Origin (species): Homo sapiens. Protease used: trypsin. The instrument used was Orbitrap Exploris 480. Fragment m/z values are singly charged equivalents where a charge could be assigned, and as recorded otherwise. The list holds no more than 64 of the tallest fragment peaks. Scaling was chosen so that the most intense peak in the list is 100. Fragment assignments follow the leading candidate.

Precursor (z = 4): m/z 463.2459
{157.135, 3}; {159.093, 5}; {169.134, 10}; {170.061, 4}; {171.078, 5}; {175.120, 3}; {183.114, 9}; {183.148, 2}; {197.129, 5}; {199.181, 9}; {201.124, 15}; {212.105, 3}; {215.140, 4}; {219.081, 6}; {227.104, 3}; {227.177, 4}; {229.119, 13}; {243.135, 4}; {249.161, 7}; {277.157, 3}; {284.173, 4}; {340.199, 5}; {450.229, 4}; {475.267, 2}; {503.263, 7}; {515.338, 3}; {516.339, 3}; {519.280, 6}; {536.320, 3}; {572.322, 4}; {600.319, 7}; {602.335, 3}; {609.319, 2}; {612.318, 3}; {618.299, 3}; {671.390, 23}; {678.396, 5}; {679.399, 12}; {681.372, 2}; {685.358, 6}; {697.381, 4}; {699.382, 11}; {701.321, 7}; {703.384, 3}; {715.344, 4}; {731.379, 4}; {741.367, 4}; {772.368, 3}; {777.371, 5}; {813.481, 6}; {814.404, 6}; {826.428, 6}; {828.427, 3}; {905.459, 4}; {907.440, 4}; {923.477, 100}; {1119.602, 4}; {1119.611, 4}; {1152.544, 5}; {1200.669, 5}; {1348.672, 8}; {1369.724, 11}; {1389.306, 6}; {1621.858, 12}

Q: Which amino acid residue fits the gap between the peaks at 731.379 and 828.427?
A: The difference is 97.048, which corresponds to proline (P), residue mass 97.053.

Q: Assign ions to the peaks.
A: 284.173 y2; 697.381 y5; 826.428 y6; 923.477 y7; 1119.602 y9; 1621.858 y13; 229.119 b2; 731.379 b6; 828.427 b7; 905.459 y7-H2O; 503.263 y8-NH3++; 201.124 a2; 703.384 a6; 340.199 internal PNK; 600.319 internal PNKYP; 699.382 internal PNKYPV; 777.371 internal PENWLH; 159.093 imm(W)

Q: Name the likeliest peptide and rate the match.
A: LDPNKYPVPENWLHK, probability 0.99

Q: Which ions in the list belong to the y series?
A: y2, y5, y6, y7, y9 and y13.

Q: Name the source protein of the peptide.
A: Flap endonuclease 1 (FEN1, P39748), residues 263 to 277.

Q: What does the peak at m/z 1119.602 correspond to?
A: m/z 1119.602 is due to y9, that is, the last 9 residues (PVPENWLHK), charge 1+.

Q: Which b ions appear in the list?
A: b2, b6 and b7.